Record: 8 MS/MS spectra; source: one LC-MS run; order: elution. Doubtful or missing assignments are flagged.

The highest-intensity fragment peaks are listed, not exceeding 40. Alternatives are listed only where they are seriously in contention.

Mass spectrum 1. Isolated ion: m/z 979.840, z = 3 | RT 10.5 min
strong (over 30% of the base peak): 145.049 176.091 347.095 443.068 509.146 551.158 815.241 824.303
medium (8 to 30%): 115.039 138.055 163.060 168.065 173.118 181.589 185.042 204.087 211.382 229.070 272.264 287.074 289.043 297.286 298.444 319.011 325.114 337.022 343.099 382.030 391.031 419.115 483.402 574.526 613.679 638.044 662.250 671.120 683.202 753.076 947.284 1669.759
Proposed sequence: not identified
Measured neutral mass: 2936.498 Da

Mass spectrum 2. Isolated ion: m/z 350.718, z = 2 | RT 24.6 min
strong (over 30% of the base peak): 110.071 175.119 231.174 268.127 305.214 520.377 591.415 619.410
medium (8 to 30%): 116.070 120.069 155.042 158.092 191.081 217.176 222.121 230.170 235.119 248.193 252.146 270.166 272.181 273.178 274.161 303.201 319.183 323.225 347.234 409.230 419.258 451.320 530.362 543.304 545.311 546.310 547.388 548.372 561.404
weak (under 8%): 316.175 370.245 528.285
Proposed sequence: unassigned
Measured neutral mass: 699.421 Da

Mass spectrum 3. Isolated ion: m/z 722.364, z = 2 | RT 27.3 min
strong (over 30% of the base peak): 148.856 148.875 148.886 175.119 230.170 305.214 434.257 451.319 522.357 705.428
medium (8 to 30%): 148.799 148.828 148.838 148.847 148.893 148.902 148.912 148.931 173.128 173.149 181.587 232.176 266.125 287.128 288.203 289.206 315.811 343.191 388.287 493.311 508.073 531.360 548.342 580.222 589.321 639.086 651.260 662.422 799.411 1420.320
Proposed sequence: unassigned
Measured neutral mass: 1442.713 Da

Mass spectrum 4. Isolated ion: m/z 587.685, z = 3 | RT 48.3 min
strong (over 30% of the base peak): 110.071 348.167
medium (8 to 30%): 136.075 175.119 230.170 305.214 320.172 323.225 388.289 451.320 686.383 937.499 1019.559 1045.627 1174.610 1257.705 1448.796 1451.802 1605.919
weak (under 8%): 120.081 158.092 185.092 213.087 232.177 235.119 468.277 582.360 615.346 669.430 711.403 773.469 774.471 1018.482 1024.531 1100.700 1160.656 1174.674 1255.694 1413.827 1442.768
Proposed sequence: [TMTpro]-K[TMTpro]SPEEMK[TMTpro]
Certainty: fairly high
Elemental formula: C59[13C]21H136N12[15N]6O22S | Share of listed intensity explained: 14% | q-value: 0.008 | Measured neutral mass: 1760.033 Da
Peak identities: 305.214 cleaved tag | 451.320 y1 | 582.360 y2 | 711.403 y3 | 937.499 y5 | 1024.531 y6

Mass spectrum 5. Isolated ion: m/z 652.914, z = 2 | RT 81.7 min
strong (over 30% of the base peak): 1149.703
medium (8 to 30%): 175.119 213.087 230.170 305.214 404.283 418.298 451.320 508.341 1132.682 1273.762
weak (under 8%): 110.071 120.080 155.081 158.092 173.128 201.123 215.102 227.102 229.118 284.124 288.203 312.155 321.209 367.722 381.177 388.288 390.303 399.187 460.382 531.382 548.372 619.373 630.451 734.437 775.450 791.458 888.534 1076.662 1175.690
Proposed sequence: [TMTpro]-LLVATSVAAR
Certainty: low
Measured neutral mass: 1303.813 Da
Peak identities: 158.092 y1-17 | 175.119 y1 | 305.214 cleaved tag | 390.303 a1 | 418.298 b1 | 531.382 b2 | 630.451 b3

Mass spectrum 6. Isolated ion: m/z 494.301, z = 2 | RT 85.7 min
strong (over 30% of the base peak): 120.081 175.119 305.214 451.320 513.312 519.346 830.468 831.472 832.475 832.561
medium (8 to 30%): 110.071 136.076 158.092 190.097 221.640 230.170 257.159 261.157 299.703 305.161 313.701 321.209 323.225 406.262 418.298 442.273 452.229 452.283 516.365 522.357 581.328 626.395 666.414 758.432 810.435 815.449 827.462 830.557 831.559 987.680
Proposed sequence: no confident match
Measured neutral mass: 986.587 Da

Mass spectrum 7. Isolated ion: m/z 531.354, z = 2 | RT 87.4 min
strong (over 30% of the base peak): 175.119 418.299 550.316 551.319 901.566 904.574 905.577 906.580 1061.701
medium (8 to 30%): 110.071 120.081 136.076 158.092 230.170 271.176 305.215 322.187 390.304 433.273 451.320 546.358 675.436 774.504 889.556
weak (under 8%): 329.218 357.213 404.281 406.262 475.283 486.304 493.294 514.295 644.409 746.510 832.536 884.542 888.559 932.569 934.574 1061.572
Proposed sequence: [TMTpro]-ILSGVIR
Certainty: low
Measured neutral mass: 1060.693 Da
Peak identities: 158.092 y1-17 | 175.119 y1 | 271.176 y2-17 | 305.215 cleaved tag | 357.213 LSGV internal | 390.304 a1 | 418.299 b1 | 514.295 y5-17 | 644.409 y6 | 675.436 b4 | 746.510 a5 | 774.504 b5 | 1061.701 parent

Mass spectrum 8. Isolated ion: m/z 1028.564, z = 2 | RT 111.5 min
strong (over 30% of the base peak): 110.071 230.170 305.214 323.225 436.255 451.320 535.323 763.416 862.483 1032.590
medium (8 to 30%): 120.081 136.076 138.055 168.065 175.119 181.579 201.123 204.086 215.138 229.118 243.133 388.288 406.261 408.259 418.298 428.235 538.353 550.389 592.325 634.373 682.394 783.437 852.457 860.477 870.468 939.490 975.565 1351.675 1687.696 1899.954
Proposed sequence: no reliable match
Measured neutral mass: 2055.113 Da

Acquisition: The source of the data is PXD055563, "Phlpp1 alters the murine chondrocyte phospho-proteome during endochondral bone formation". Species of origin: Mus musculus. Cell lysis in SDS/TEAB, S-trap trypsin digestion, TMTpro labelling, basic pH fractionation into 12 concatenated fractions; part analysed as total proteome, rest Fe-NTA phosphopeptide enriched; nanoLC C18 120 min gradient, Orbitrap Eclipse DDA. Recorded for this sample: material: chondrocytes; extract: total protein (unenriched); fraction: 08. Enzyme: trypsin.